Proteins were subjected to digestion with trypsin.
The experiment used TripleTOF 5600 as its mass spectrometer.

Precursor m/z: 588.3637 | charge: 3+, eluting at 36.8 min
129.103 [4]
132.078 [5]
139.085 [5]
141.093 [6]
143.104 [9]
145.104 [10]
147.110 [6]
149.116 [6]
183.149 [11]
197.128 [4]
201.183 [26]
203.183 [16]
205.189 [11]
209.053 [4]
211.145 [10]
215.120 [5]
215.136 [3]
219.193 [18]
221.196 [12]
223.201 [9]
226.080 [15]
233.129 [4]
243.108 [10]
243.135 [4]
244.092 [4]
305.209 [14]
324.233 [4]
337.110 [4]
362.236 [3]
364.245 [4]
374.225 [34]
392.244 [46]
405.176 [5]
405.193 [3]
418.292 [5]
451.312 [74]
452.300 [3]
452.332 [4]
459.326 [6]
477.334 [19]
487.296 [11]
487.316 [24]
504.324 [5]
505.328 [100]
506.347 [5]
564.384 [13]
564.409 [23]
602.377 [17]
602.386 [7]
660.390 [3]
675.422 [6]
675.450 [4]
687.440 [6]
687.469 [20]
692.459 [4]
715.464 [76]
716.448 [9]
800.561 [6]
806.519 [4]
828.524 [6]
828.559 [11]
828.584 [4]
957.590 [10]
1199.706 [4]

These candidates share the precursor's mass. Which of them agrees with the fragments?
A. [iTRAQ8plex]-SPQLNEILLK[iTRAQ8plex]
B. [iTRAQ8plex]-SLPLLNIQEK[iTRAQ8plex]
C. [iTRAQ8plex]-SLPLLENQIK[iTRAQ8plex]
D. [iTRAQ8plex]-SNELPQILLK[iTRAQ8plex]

C fits best. How many b and y ions match? 4 for A, 6 for B, 11 for C and 4 for D.

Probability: 0.99
Fragment ions: 451.312 -> y1, 564.409 -> y2, 692.459 -> y3, 806.519 -> y4, 392.244 -> b1, 505.328 -> b2, 602.386 -> b3, 715.464 -> b4, 828.559 -> b5, 957.590 -> b6, 1199.706 -> b8, 675.422 -> y3-NH3, 487.316 -> b2-H2O, 364.245 -> a1, 477.334 -> a2, 687.469 -> a4, 183.149 -> int. LP-CO, 211.145 -> int. LP, 226.080 -> int. EN-H2O, 243.108 -> int. NQ, 243.135 -> int. LE, 244.092 -> int. EN